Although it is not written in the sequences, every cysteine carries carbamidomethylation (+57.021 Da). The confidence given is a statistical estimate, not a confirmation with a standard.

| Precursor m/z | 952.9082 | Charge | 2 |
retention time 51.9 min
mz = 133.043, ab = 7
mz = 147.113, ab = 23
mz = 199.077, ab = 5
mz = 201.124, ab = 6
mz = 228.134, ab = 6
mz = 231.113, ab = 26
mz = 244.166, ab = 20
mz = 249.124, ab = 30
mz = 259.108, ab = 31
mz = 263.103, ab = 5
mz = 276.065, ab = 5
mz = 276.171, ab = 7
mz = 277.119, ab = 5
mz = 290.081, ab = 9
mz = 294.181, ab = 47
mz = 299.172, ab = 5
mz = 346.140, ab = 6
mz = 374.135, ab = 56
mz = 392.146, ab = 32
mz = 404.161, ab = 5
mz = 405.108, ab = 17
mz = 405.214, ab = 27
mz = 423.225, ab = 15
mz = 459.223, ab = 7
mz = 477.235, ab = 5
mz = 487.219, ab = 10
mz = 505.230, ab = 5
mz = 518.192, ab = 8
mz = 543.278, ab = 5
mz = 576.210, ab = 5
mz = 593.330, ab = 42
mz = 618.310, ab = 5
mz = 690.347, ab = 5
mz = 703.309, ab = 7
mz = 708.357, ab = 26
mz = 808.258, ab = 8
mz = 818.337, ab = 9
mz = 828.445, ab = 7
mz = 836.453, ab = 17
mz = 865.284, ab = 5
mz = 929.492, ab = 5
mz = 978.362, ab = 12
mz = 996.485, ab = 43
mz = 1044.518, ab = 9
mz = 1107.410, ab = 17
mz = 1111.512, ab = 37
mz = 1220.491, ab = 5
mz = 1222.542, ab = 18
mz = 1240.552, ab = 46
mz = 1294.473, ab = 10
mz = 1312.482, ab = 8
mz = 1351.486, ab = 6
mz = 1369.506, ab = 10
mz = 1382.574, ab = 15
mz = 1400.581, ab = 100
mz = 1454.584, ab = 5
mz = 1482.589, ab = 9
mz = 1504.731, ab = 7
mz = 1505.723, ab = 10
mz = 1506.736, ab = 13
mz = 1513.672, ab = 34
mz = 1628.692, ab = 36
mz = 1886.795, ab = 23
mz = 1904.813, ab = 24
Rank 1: EFDLCEDCKDGIEFK
Confidence: high
Calculated mass: 1903.7968 Da
Error: +2.6 ppm
Bond coverage: 13 of 14
Protein: Uncharacterized protein (FUT82_16430, A0A0B7GTY8)
Location: 27-41
Precursor neutral mass: 1903.802 Da
Residues the ladder does not order: E1-F2
Peak annotations: 1400.581 (y11) | 374.135 (b3-H2O) | 294.181 (y2) | 1240.552 (y10) | 996.485 (y8) | 593.330 (y5) | 1111.512 (y9) | 1628.692 (y13) | 1513.672 (y12) | 392.146 (b3) | 259.108 (b2-H2O) | 249.124 (a2) | 405.214 (y3-H2O) | 708.357 (y6) | 1904.813 (prec) | 147.113 (y1) | 1222.542 (y10-H2O) | 405.108 (internal CED) | 836.453 (y7) | 423.225 (y3) | 1382.574 (y11-H2O) | 1294.473 (b10-H2O) | 1369.506 (b11) | 487.219 (b4-H2O) | 1482.589 (b12) | 290.081 (internal CE) | 518.192 (internal DLCE) | 1312.482 (b10) | 133.043 (Imm-C(cam)) | 276.171 (y2-H2O) | 1351.486 (b11-H2O) | 477.235 (a4) | 505.230 (b4) | 404.161 (internal DCK) | 690.347 (y6-H2O) | 263.103 (internal FD) | 277.119 (b2)
Probable second peptide in the scan: CDGKDNAVDTPIGWMPK [z=2] - 244.166 (y2) | 276.065 (b2) | 576.210 (b5) | 618.310 (y5) | 828.445 (y7) | 929.492 (y8) | 1044.518 (y9)

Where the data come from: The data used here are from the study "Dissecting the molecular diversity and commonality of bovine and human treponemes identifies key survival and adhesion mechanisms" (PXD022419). The sample: organism: Treponema phagedenis; material: cell pellet. Digestion enzyme: trypsin. Data acquired on Q Exactive.